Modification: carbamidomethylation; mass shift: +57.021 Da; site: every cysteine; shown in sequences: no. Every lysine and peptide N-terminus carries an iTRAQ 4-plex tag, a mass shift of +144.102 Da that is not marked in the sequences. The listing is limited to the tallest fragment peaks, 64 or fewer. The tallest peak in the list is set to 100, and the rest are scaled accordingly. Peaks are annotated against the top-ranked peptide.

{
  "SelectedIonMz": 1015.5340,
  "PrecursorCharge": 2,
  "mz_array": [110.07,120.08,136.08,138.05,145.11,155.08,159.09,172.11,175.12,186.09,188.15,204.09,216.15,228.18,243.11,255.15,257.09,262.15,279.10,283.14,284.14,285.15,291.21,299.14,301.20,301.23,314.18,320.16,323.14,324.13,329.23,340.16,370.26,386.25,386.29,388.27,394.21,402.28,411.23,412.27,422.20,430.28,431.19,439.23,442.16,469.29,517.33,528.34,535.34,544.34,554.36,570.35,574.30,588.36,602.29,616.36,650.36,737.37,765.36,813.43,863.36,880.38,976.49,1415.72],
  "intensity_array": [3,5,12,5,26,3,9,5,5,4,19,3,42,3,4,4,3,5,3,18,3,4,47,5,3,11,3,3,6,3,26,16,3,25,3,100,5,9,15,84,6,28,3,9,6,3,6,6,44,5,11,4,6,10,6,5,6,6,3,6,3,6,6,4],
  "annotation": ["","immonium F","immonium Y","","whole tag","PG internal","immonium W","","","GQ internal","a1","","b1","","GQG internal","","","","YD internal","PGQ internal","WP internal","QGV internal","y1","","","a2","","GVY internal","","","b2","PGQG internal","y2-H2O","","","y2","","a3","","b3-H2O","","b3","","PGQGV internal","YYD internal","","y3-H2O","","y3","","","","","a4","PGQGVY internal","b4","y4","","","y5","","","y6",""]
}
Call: ALTWPGQGVYYDFPK (very high)
Formula: C93[13C]6H140N20[15N]2O24 | Monoisotopic mass: 2029.0553 Da | From protein: Sperm-associated microtubule inner protein 4 (Spmip4, Q9D5Y0) | Location: 217-231

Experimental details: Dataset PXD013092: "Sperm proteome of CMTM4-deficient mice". Sample: Mus musculus. Proteins were digested with trypsin. MS/MS acquired on Q Exactive.